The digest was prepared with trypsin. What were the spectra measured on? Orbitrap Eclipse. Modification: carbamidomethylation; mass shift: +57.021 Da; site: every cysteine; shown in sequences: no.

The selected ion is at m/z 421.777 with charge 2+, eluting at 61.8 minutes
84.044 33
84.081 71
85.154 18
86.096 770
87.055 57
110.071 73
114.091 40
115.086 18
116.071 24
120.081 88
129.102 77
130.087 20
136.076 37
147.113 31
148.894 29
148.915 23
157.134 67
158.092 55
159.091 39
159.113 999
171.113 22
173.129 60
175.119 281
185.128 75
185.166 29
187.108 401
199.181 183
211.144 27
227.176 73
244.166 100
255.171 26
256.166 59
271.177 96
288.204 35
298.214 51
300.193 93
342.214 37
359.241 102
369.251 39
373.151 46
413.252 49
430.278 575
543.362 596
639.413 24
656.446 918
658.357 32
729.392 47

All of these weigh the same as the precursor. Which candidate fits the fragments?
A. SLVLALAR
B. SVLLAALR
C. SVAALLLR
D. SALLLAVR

Candidate B.

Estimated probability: 99%
Interpreted peaks: 159.11 [a2]; 656.45 [y6]; 86.10 [imm. L/I]; 543.36 [y5]; 430.28 [y4]; 187.11 [b2]; 175.12 [y1]; 199.18 [int. LL-28]; 359.24 [y3]; 271.18 [y2-17]; 300.19 [b3]; 185.13 [int. LA]; 227.18 [int. LL]; 157.13 [int. LA-28]; 256.17 [int. LAA]; 158.09 [y1-17]; 298.21 [int. LLA]; 413.25 [y4-17]; 369.25 [int. LLAA]; 342.21 [y3-17]; 288.20 [y2]